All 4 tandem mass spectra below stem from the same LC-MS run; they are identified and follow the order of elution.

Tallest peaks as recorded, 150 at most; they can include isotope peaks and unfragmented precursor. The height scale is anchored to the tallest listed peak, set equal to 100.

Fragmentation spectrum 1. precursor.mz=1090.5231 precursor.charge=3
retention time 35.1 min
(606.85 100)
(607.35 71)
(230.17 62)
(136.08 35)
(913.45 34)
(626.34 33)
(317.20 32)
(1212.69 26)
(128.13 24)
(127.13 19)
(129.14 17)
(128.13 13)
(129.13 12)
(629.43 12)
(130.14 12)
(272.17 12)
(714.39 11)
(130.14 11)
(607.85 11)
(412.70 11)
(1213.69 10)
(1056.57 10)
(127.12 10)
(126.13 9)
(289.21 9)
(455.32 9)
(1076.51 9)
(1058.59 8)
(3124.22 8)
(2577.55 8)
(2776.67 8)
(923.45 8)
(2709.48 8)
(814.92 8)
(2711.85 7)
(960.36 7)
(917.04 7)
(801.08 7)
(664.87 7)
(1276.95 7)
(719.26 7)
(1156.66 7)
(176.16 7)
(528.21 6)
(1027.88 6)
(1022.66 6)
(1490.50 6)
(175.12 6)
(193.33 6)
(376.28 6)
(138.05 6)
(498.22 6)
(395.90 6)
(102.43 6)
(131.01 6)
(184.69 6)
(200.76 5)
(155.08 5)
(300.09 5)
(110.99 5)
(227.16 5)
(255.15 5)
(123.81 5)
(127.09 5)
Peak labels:
175.12  y1
272.17  y2
629.43  y3
1212.69  y9
606.85  y9²⁺
814.92  y13²⁺
317.20  b1
626.34  b4
913.45  b7
1076.51  b8
255.15  y2-NH3
289.21  a1
127.09  int. GP-CO
155.08  int. GP
455.32  int. K(+229.16)P
136.08  immonium Y
230.17  tag ion
126.13  reporter ion
127.12  reporter ion
127.13  reporter ion
128.13  reporter ion
128.13  reporter ion
129.13  reporter ion
129.14  reporter ion
130.14  reporter ion
130.14  reporter ion
607.35  y9²⁺ 13C
607.85  y9²⁺ 13C2
1213.69  y9 13C
Plausible peptides:
1. (+229.16)-SPPDSEAYYGETDSDVDGPATQEK(+229.16)PR, probability 90%
Explained intensity: 72%; Bond coverage: 9 of 25; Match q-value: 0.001; Protein: Synaptopodin 2-like protein (Synpo2l, Q8BWB1); Residues: 127-152; Stretches of unproven order: P2-D4, S5-A7, Y9-D13, S14-D17, G18-E23

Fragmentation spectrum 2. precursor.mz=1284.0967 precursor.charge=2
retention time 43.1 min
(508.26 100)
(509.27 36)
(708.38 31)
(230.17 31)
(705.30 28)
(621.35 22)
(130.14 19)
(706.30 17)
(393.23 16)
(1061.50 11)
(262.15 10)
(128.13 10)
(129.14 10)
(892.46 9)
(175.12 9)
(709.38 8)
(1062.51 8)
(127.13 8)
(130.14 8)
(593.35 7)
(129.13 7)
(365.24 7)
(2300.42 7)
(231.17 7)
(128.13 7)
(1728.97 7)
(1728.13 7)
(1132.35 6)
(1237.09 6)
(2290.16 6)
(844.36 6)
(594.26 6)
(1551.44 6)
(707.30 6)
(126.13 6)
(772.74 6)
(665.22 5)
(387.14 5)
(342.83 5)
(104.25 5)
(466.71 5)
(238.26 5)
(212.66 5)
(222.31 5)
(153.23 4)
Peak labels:
175.12  y1
262.15  y2
705.30  y6
1061.50  y10
393.23  b1
508.26  b2
621.35  b3
708.38  b4
892.46  b6
365.24  a1
593.35  a3
230.17  tag ion
126.13  reporter ion
127.13  reporter ion
128.13  reporter ion
128.13  reporter ion
129.13  reporter ion
129.14  reporter ion
130.14  reporter ion
130.14  reporter ion
231.17  tag ion 13C
509.27  b2 13C
706.30  y6 13C
707.30  y6 13C2
709.38  b4 13C
Plausible peptides:
1. (+229.16)-YDISPSPESEGDSAVVPGC(+57.02)ESR, probability 90%
Explained intensity: 79%; Bond coverage: 9 of 21; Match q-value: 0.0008; Protein: Beta-taxilin (Txlnb, Q8VBT1); Residues: 634-655; Stretches of unproven order: P5-S6, P7-D12, S13-V16, P17-E20

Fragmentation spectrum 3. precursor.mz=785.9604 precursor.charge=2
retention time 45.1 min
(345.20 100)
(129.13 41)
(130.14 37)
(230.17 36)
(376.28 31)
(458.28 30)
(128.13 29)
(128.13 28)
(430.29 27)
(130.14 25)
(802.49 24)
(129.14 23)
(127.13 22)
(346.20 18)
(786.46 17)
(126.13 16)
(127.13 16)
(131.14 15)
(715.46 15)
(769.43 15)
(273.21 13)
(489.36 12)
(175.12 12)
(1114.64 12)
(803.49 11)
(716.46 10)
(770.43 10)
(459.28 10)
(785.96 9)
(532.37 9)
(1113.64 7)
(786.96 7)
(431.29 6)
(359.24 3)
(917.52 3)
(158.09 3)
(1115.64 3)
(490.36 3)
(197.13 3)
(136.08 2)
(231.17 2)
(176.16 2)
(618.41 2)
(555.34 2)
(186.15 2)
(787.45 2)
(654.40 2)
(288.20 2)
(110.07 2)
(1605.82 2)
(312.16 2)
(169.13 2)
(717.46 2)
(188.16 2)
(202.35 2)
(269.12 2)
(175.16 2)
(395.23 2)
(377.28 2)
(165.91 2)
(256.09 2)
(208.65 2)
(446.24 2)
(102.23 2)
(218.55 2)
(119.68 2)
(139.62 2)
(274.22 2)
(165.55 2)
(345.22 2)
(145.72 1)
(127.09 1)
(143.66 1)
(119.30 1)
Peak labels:
376.28  y1
489.36  y2
618.41  y3
715.46  y4
802.49  y5
917.52  y6
1113.64  y8
345.20  b1
458.28  b2
555.34  b3
654.40  b4
769.43  b5
430.29  a2
785.96  parent²⁺
169.13  int. PV-CO
197.13  int. PV
312.16  int. PVD
230.17  tag ion
126.13  reporter ion
127.13  reporter ion
127.13  reporter ion
128.13  reporter ion
128.13  reporter ion
129.13  reporter ion
129.14  reporter ion
130.14  reporter ion
130.14  reporter ion
131.14  reporter ion
231.17  tag ion 13C
346.20  b1 13C
377.28  y1 13C
431.29  a2 13C
459.28  b2 13C
490.36  y2 13C
716.46  y4 13C
717.46  y4 13C2
770.43  b5 13C
786.46  parent²⁺ 13C
786.96  parent²⁺ 13C2
803.49  y5 13C
Plausible peptides:
1. (+229.16)-DIPVDSPELK(+229.16), probability 99%
Explained intensity: 87%; Bond coverage: 9 of 9; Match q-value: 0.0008; Stretches of unproven order: none

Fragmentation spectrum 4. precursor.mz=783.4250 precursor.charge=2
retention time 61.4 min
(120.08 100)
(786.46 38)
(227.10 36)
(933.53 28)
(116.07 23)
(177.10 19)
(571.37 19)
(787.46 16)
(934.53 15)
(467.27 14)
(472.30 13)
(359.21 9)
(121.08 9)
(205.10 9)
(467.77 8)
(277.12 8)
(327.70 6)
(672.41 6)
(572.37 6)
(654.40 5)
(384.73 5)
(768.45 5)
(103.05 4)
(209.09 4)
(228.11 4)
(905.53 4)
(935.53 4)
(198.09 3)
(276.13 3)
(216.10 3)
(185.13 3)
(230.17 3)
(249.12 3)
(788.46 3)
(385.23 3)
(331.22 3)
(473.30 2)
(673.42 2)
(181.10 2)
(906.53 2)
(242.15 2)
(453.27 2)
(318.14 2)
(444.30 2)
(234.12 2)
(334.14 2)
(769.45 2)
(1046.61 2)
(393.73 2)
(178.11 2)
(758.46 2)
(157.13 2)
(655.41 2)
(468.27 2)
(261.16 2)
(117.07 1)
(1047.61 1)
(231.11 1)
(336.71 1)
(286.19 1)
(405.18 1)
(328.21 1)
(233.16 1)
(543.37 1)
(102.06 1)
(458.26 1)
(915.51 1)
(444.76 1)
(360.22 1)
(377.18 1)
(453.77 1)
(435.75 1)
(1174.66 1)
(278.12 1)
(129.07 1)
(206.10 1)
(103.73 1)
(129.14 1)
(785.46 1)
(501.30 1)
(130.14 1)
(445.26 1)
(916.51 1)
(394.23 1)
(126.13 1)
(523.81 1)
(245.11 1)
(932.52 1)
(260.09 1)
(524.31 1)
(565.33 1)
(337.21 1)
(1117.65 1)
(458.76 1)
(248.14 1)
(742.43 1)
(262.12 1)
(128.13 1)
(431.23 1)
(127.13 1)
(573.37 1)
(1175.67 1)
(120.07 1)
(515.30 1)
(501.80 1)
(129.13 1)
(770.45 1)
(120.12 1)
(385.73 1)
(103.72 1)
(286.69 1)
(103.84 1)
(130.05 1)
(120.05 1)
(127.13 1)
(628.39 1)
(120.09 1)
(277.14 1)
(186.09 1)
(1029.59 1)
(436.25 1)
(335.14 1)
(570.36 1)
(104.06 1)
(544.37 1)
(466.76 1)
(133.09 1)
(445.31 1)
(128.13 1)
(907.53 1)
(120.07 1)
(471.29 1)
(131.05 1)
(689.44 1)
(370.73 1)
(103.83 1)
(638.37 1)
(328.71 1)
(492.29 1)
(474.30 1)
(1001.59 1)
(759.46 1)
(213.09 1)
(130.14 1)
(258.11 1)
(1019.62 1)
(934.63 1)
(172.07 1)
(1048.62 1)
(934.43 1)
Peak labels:
116.07  y1
245.11  y2
359.21  b1
472.30  b2
571.37  b3
672.41  b4
786.46  b5
933.53  b6
1046.61  b7
1117.65  b8
1174.66  b9
227.10  y2-H2O
654.40  b4-H2O
768.45  b5-H2O
915.51  b6-H2O
1029.59  b7-NH3
331.22  a1
444.30  a2
543.37  a3
758.46  a5
905.53  a6
129.07  int. AG
157.13  int. LA-CO
177.10  int. GF-CO
185.13  int. LA
198.09  int. TN-H2O
205.10  int. GF
216.10  int. TN
233.16  int. FL-CO
234.12  int. NF-CO
242.15  int. LAG
249.12  int. FE-CO
261.16  int. FL
262.12  int. NF
276.13  int. AGF
277.12  int. FE
334.14  int. GFE
405.18  int. AGFE
102.06  immonium E
120.08  immonium F
230.17  tag ion
126.13  reporter ion
127.13  reporter ion
127.13  reporter ion
128.13  reporter ion
128.13  reporter ion
129.13  reporter ion
129.14  reporter ion
130.14  reporter ion
130.14  reporter ion
117.07  y1 13C
121.08  immonium F 13C
178.11  int. GF-CO 13C
206.10  int. GF 13C
228.11  y2-H2O 13C
277.14  int. AGF 13C
278.12  int. FE 13C
335.14  int. GFE 13C
360.22  b1 13C
445.31  a2 13C
473.30  b2 13C
474.30  b2 13C2
544.37  a3 13C
572.37  b3 13C
573.37  b3 13C2
655.41  b4-H2O 13C
673.42  b4 13C
759.46  a5 13C
769.45  b5-H2O 13C
770.45  b5-H2O 13C2
787.46  b5 13C
788.46  b5 13C2
906.53  a6 13C
907.53  a6 13C2
934.53  b6 13C
935.53  b6 13C2
1047.61  b7 13C
1048.62  b7 13C2
1175.67  b9 13C
Plausible peptides:
1. (+229.16)-EIVTNFLAGFEP, probability 99%
Explained intensity: 83%; Bond coverage: 11 of 11; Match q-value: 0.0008; Protein: ATP synthase F(1) complex subunit alpha, mitochondrial (Atp5f1a, Q03265); Residues: 542-553; Stretches of unproven order: none

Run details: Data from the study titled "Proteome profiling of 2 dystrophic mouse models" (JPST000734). The biological material was derived from Mus musculus. Conditions of this sample: strain: C57BL/6 background; material: tibialis anterior muscle; health: mixed: healthy and Duchenne muscular dystrophy models; time: 80 weeks of age; multiplexed genotypes: wild type, mdx, mdx52 (3 mice each); fraction: IEF fraction 02. Digested with trypsin. Data were collected with HCD fragmentation on Q Exactive.